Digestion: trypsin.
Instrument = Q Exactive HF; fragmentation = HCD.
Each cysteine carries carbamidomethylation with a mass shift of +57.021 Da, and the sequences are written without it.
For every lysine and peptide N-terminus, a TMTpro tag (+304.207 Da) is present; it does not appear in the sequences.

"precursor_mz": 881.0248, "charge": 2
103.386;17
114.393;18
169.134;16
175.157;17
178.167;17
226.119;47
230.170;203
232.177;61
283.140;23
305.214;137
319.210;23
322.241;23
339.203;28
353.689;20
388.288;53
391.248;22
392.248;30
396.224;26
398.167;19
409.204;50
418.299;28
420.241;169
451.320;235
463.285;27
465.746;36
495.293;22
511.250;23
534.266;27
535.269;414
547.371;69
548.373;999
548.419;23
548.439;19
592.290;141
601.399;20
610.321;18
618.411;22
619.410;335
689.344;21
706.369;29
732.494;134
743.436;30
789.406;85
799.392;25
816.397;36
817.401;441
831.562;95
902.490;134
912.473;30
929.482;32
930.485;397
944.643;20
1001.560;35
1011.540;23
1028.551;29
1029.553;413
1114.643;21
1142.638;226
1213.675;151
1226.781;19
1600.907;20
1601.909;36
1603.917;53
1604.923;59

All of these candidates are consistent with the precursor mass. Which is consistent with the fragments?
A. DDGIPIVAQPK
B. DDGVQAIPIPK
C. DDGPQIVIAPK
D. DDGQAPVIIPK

C.

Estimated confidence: 0.99
Interpreted peaks: 548.373 [y2] | 817.401 [b5] | 535.269 [b2] | 1029.553 [b7] | 930.485 [b6] | 619.410 [y3] | 451.320 [y1] | 1142.638 [b8] | 420.241 [b1] | 1213.675 [b9] | 592.290 [b3] | 305.214 [whole tag] | 902.490 [a6] | 732.494 [y4] | 831.562 [y5] | 789.406 [a5] | 226.119 [internal PQ] | 1001.560 [a7] | 912.473 [b6-18] | 392.248 [a1] | 339.203 [internal PQI] | 396.224 [internal GPQI] | 799.392 [b5-18] | 283.140 [internal GPQ] | 1011.540 [b7-18] | 1114.643 [a8] | 689.344 [b4] | 601.399 [y3-18] | 944.643 [y6] | 398.167 [internal DGPQ] | 1226.781 [y9]